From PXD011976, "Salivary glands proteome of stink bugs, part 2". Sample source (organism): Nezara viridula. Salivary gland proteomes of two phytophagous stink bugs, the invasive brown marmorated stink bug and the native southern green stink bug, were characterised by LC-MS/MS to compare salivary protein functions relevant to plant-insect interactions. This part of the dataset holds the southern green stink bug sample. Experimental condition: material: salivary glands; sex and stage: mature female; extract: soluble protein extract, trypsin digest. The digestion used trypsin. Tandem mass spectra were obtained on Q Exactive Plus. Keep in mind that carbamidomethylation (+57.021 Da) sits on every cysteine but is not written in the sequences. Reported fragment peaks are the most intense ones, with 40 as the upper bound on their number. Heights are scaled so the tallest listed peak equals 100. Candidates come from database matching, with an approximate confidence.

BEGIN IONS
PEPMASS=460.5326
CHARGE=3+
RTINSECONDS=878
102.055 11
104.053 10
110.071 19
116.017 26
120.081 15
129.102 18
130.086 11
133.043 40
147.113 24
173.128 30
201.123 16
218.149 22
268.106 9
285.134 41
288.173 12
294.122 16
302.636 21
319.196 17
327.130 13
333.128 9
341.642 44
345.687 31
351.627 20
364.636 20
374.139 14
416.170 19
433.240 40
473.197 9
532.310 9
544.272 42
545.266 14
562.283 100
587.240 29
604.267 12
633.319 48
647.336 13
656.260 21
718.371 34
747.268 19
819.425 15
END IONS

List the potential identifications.
FHMGNCAENTAK
Est. probability: 99%
Lower-ranked matches: -

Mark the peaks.
562.283 [y5], 633.319 [y6], 544.272 [y5-H2O], 285.134 [b2], 133.043 [immonium C(cam)], 433.240 [y4], 587.240 [b5], 147.113 [y1], 218.149 [y2], 110.071 [immonium H], 747.268 [b6], 416.170 [b3], 129.102 [y1-H2O], 319.196 [y3], 201.123 [y2-NH3], 294.122 [b5^2+], 120.081 [immonium F], 374.139 [b6^2+], 130.086 [y1-NH3], 102.055 [immonium E], 104.053 [immonium M], 473.197 [b4]

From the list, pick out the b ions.
b2, b3, b4, b5 and b6.

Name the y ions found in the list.
y1, y2, y3, y4, y5 and y6.